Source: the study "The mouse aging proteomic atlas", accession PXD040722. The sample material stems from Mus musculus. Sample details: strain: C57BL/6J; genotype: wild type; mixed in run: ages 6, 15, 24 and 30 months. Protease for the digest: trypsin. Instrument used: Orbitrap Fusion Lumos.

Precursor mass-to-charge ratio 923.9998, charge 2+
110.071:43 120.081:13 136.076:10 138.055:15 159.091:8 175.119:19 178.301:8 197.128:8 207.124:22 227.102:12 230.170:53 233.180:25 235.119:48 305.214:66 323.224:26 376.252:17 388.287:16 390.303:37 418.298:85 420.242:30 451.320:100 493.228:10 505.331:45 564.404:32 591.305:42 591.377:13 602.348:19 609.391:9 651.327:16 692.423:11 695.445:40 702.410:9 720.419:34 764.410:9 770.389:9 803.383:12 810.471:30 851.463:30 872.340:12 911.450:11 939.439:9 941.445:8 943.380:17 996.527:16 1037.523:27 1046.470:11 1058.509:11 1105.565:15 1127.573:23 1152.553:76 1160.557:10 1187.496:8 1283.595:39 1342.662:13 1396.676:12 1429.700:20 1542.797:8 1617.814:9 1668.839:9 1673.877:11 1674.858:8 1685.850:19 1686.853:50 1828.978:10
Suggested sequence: [TMTpro]-LSSQMADDMLK[TMTpro] [high, 99%]
Elemental formula: C66[13C]14H137N15[15N]4O25S2
Mass error: +1.4 ppm
Bond coverage: 8 of 10
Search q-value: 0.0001
Protein: 2-amino-3-ketobutyrate coenzyme A ligase, mitochondrial (Gcat, O88986)
Residues: 355-365
Taxon: Mus musculus
Neutral mass: 1845.985 Da
Order taken from the database: S3-Q4, A6-D7
Peak identities:
- intact tag, 305.21
- a1, 390.30
- b1, 418.30
- y1, 451.32
- b2, 505.33
- y2, 564.40
- a4, 692.42
- y3, 695.45
- b4-H2O, 702.41
- b4, 720.42
- y4, 810.47
- b5, 851.46
- y6, 996.53
- b7, 1037.52
- y7, 1127.57
- b8, 1152.55
- b9, 1283.60
- y9, 1342.66
- b10, 1396.68
- y10, 1429.70